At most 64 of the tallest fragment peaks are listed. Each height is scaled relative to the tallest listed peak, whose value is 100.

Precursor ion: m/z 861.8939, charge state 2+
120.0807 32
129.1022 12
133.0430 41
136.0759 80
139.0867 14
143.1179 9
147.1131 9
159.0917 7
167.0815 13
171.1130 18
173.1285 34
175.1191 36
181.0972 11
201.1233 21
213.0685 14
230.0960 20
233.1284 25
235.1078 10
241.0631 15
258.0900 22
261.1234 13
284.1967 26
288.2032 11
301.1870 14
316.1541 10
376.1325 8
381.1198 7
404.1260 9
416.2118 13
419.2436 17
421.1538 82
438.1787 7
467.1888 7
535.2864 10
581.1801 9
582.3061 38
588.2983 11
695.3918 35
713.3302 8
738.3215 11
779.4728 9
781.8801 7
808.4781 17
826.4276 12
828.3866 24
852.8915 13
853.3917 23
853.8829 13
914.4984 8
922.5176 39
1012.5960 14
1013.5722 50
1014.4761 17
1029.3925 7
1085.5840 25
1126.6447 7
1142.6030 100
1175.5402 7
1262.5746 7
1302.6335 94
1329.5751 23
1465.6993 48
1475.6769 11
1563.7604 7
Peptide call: C[Carbamidomethyl]PYC[Carbamidomethyl]GYNIIYMIR
Posterior probability: 0.99
Calculated mass: 1721.7728 Da | Error: +0.3 ppm | Bond coverage: 12 of 12 | Measured neutral mass: 1721.773 Da | Residues whose order the peaks leave open: none
What each peak is: y1 (175.1191), y2 (288.2032), y3 (419.2436), y4 (582.3061), y5 (695.3918), y6 (808.4781), y7 (922.5176), y8 (1085.5840), y9 (1142.6030), y10 (1302.6335), y11 (1465.6993), y12++ (781.8801), b2 (258.0900), b3 (421.1538), b4 (581.1801), a1 (133.0430), a2 (230.0960), precursor-H2O++ (852.8915), int(PY-CO) (233.1284), int(PY) (261.1234), int(YC[Carbamidomethyl]G) (381.1198), Imm-Y (136.0759), precursor-H2O++ M+1 (853.3917)

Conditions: Experimental condition: organism: Metallosphaera javensis; material: whole cells; treatment: none (host monoculture). Cleaved with trypsin. Spectra from Orbitrap Exploris 480, fragmentation method HCD.